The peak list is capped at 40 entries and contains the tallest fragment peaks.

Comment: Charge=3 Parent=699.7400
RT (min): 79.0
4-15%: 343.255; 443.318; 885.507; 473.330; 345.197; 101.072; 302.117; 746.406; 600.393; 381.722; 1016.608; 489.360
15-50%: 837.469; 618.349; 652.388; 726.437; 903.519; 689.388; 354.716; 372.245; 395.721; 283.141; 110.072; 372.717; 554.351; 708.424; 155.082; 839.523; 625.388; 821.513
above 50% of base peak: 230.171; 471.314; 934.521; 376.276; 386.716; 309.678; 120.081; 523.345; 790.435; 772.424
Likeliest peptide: (+229.16)-AAVM(+15.99)ATLLFPGQEFK(+229.16)
Confidence in the match: high
Other possibilities: none found
Monoisotopic mass: 2096.1746 Da | Explained intensity: 74% | Bonds covered: 12 of 14 | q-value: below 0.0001 | Organism: Mus musculus | Measured neutral mass: 2096.198 Da | Residues the ladder does not order: A1-A2, G11-Q12
Fragment matches: 101.072 (immonium Q), 120.081 (immonium F), 155.082 (internal-PG), 230.171 (tag ion), 283.141 (internal-PGQ), 372.245 (b2), 376.276 (y1), 381.722 (y4-H2O++), 443.318 (a3), 471.314 (b3), 523.345 (y2), 554.351 (b4-CH4SO), 618.349 (b4), 625.388 (b5-CH4SO), 652.388 (y3), 689.388 (b5), 726.437 (b6-CH4SO), 772.424 (b6-H2O), 790.435 (b6), 837.469 (y5), 839.523 (b7-CH4SO), 885.507 (b7-H2O), 903.519 (b7), 934.521 (y6), 1016.608 (b8)

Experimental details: The biological material was derived from Mus musculus. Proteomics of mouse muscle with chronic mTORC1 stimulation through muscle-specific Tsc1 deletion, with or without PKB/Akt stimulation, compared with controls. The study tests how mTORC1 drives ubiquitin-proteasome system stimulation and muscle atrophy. Sample details: material: skeletal muscle. Proteins were cut into peptides with trypsin. Tandem mass spectra were obtained on Q Exactive HF.